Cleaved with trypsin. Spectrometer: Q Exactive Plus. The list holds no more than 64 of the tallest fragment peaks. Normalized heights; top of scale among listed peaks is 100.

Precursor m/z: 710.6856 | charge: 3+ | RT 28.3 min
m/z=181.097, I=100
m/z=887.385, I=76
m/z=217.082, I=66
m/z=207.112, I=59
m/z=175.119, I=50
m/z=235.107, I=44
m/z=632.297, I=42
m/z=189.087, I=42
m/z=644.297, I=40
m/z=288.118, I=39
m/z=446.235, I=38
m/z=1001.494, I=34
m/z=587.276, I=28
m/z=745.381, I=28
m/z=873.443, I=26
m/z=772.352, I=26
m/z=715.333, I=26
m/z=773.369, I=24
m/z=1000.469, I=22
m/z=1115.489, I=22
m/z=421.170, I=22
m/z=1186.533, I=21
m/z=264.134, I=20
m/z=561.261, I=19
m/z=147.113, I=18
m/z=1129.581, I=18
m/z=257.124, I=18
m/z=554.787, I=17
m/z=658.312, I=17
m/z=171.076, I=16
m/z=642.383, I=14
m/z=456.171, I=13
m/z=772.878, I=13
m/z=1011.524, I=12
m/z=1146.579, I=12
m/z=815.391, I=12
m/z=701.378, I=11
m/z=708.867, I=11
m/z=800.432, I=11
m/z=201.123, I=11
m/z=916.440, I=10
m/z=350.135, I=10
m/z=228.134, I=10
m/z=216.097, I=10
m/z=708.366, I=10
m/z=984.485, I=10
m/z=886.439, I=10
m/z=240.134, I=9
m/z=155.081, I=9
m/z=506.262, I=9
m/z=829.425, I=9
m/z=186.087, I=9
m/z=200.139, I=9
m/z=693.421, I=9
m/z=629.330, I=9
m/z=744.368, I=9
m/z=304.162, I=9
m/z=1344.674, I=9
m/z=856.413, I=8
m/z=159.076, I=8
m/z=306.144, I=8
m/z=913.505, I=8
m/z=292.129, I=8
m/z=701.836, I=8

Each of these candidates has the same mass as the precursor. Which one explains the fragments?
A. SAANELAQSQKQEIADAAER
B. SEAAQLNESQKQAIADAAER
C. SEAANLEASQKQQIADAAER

SEAANLEASQKQQIADAAER, listed as C. Number of matched b and y ions: 10 for A, 10 for B and 18 for C.

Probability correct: 0.99
Peak identities:
mz,ion
175.12,y1
189.09,a2
217.08,b2
257.12,internal AAN
288.12,b3
304.16,y2
446.24,y4
456.17,b5-NH3
561.26,y5
629.33,y11(2+)
632.30,y6
708.37,y13(2+)
708.87,y13(2+) isotope
715.33,b7
745.38,y7
772.88,y14(2+)
829.43,y15(2+)
856.41,y8-NH3
873.44,y8
886.44,y16(2+)
984.49,y9-NH3
1001.49,y9
1129.58,y10
1344.67,y12